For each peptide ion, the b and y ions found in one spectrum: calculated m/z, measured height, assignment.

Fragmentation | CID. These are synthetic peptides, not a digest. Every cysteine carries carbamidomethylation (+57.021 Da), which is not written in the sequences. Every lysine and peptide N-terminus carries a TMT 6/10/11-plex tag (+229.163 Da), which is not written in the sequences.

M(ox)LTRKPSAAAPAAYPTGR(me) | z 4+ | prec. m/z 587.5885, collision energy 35
189.1346	3 (y_1)
222.6319	7 (y_4++)
246.1561	3 (y_2)
304.1635	7 (y_5++)
339.6821	1 (y_6++)
347.2037	7 (y_3)
368.9036	3 (b_5+++)
374.2229	2 (b_4++)
375.2007	4 (y_7++)
377.2056	2 (b_1)
401.2545	1 (b_6+++)
423.7271	24 (y_8++)
430.2652	3 (b_7+++)
444.2565	95 (y_4)
453.9443	4 (b_8+++)
459.2456	4 (y_9++)
477.6233	4 (b_9+++)
490.2897	2 (b_2)
494.7642	3 (y_10++)
501.3023	39 (b_10+++)
530.2827	4 (y_11++)
533.6533	13 (b_11+++)
534.3051	13 (y_14+++)
552.8518	21 (b_5++)
557.3323	100 (b_12+++)
573.7988	20 (y_12++)
581.0114	53 (b_13+++)
601.3782	3 (b_6++)
607.3198	26 (y_5)
620.0214	5 (y_16+++)
622.3251	4 (y_13++)
635.3658	73 (b_14+++)
644.8942	3 (b_7++)
657.7161	2 (y_17+++)
667.7167	4 (b_15+++)
678.3569	23 (y_6)
680.4128	8 (b_8++)
701.3993	10 (b_16+++)
715.9313	16 (b_9++)
720.4064	9 (b_17+++)
747.4385	2 (b_4)
749.3940	15 (y_7)
751.4499	60 (b_10++)
800.9540	3 (y_14++)
835.4948	22 (b_12++)
846.4468	13 (y_8)
871.0134	65 (b_13++)
917.4839	1 (y_9)
952.5450	17 (b_14++)
986.0705	2 (y_17++)
988.5211	1 (y_10)
1001.0714	1 (b_15++)

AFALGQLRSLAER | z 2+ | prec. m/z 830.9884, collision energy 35
301.2073	20 (b_1)
304.1616	2 (y_2)
375.1987	3 (y_3)
448.2757	36 (b_2)
488.2827	8 (y_4)
515.2936	3 (y_9++)
519.3129	48 (b_3)
543.8347	14 (b_8++)
571.8356	3 (y_10++)
575.3148	29 (y_5)
587.3507	9 (b_9++)
607.3542	7 (y_11++)
632.3969	39 (b_4)
643.8928	13 (b_10++)
679.4113	25 (b_11++)
680.8884	11 (y_12++)
689.4184	19 (b_5)
731.4158	4 (y_6)
743.9326	100 (b_12++)
844.4999	2 (y_7)
930.5610	21 (b_7)
972.5585	2 (y_8)
1029.5800	10 (y_9)
1086.6621	18 (b_8)
1142.6641	6 (y_10)
1173.6942	4 (b_9)
1213.7012	4 (y_11)
1286.7782	5 (b_10)
1357.8153	8 (b_11)
1360.7695	5 (y_12)
1486.8579	86 (b_12)

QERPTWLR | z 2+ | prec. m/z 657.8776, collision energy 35
288.2030	8 (y_2)
336.6950	3 (y_5++)
358.2288	14 (b_1)
414.7456	17 (y_6++)
474.2823	5 (y_3)
479.2669	2 (y_7++)
487.2714	100 (b_2)
514.2798	11 (b_6++)
570.8218	58 (b_7++)
575.3300	8 (y_4)
643.3725	53 (b_3)
672.3828	58 (y_5)
828.4839	47 (y_6)
841.4730	8 (b_5)
957.5265	8 (y_7)
1027.5522	11 (b_6)
1140.6364	80 (b_7)

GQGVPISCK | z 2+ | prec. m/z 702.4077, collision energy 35
287.1917	4 (b_1)
376.2757	6 (y_1)
415.2502	9 (b_2)
472.2717	31 (b_3)
536.3064	7 (y_2)
571.3401	55 (b_4)
623.3384	21 (y_3)
668.3929	2 (b_5)
736.4225	3 (y_4)
781.4769	9 (b_6)
833.4752	100 (y_5)
868.5090	3 (b_7)
932.5436	4 (y_6)
989.5651	9 (y_7)
1028.5397	2 (b_8)
1117.6237	1 (y_8)

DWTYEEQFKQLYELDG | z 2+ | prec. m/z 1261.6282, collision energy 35
531.2765	5 (b_2)
632.3242	8 (b_3)
795.3875	7 (b_4)
843.4324	20 (b_9++)
907.4617	56 (b_10++)
924.4301	16 (b_5)
964.0037	37 (b_11++)
1045.5354	36 (b_12++)
1053.4727	15 (b_6)
1110.0566	67 (b_13++)
1166.5988	24 (b_14++)
1181.5312	13 (b_7)
1194.6567	8 (y_8)
1224.1122	100 (b_15++)
1328.5996	9 (b_8)
1341.7252	8 (y_9)
1469.7838	7 (y_10)
1598.8263	7 (y_11)
1685.8575	7 (b_9)
1727.8689	4 (y_12)
1813.9161	3 (b_10)
1890.9323	4 (y_13)
1927.0002	2 (b_11)
1991.9800	3 (y_14)

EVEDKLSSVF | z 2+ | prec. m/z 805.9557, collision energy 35
359.2128	11 (b_1)
458.2812	7 (b_2)
530.3080	13 (b_5++)
586.8500	20 (b_6++)
587.3238	24 (b_3)
630.3660	30 (b_7++)
673.8820	86 (b_8++)
702.3508	64 (b_4)
723.4162	100 (b_9++)
909.5607	49 (y_6)
1024.5876	9 (y_7)
1059.6086	2 (b_5)
1153.6302	8 (y_8)
1172.6927	3 (b_6)
1252.6986	9 (y_9)
1259.7247	1 (b_7)

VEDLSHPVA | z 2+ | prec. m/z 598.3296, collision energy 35
189.1234	1 (y_2)
286.1761	38 (y_3)
329.2386	1 (b_1)
423.2350	3 (y_4)
455.7452	38 (b_6++)
458.2812	2 (b_2)
504.2716	18 (b_7++)
510.2671	1 (y_5)
553.8058	100 (b_8++)
573.3082	28 (b_3)
623.3511	15 (y_6)
686.3922	5 (b_4)
738.3781	1 (y_7)
773.4243	23 (b_5)
867.4207	1 (y_8)
910.4832	87 (b_6)